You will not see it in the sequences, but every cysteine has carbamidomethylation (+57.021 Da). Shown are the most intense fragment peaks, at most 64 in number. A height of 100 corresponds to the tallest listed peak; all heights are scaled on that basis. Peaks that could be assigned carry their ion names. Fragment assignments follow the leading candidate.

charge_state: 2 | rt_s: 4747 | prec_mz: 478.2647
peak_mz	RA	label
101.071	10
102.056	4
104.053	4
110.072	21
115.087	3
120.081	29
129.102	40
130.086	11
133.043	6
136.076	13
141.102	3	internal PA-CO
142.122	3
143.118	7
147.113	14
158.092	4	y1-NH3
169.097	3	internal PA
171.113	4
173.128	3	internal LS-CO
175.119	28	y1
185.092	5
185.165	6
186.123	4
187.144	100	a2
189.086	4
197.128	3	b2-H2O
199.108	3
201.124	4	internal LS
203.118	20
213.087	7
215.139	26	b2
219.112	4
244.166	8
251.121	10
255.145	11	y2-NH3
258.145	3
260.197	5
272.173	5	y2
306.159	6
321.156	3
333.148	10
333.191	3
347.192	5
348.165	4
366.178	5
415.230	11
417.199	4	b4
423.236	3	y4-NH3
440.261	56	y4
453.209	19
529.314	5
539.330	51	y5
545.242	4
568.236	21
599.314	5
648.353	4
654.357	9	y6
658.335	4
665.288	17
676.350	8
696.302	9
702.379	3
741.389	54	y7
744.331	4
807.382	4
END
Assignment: TLSDVPAPR, probability 99%
Modifications: none
Calculated mass: 954.5134 Da
Mass error: +1.5 ppm
Protein: Dynein axonemal heavy chain 3 (DNAH3, Q8TD57)
Residues: 916-924
Residues whose order the peaks leave open: T1-L2, P6-A7

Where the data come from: The analysed material came from Homo sapiens. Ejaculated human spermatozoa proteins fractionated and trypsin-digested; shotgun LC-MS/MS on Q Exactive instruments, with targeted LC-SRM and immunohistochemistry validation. Proteins were subjected to digestion with trypsin. Fragmentation mode: HCD.